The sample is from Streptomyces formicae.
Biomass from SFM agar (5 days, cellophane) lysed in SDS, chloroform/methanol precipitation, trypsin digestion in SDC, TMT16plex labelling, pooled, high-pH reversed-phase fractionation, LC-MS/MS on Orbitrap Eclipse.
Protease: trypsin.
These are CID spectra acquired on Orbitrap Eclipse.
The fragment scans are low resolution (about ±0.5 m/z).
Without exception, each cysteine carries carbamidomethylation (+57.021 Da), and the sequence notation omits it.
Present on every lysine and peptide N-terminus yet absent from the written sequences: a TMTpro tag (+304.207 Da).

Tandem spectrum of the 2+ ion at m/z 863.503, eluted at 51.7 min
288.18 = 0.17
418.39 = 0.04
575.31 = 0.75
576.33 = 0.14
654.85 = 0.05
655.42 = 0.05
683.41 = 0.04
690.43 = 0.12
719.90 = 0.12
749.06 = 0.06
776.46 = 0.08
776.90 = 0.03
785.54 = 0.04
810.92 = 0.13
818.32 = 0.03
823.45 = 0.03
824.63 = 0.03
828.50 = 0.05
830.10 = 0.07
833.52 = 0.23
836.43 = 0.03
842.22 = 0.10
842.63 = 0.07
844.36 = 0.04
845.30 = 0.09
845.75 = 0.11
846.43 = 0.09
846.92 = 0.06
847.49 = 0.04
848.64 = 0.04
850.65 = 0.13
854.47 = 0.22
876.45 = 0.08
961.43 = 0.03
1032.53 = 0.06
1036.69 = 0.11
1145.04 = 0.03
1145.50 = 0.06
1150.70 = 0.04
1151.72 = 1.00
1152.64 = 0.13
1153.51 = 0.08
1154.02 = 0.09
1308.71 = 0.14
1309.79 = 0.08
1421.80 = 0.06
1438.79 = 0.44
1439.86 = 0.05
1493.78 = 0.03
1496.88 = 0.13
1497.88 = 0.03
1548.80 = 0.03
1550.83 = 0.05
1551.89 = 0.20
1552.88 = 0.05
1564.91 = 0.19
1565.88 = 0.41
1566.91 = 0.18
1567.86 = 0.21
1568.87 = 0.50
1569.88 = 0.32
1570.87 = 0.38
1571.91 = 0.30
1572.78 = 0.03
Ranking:
- LKGEDSAEIR - confident
Mods: only the fixed ones
Molecular formula: C62[13C]14H130N16[15N]4O24
Theoretical neutral mass: 1724.9918 Da
Ions assigned:
288.18  y2+
418.39  b1+
575.31  y5+
576.33  y5+ 13C
654.85  y9++
690.43  y6+
719.90  b8++
776.46  b9++
833.52  b2-NH3+
850.65  b2+
854.47  precursor-H2O++
876.45  y8+
1036.69  b4+
1151.72  b5+
1152.64  b5+ 13C
1308.71  y9+
1309.79  b7+
1421.80  b8-NH3+
1438.79  b8+
1439.86  b8+ 13C
1551.89  b9+
1552.88  b9+ 13C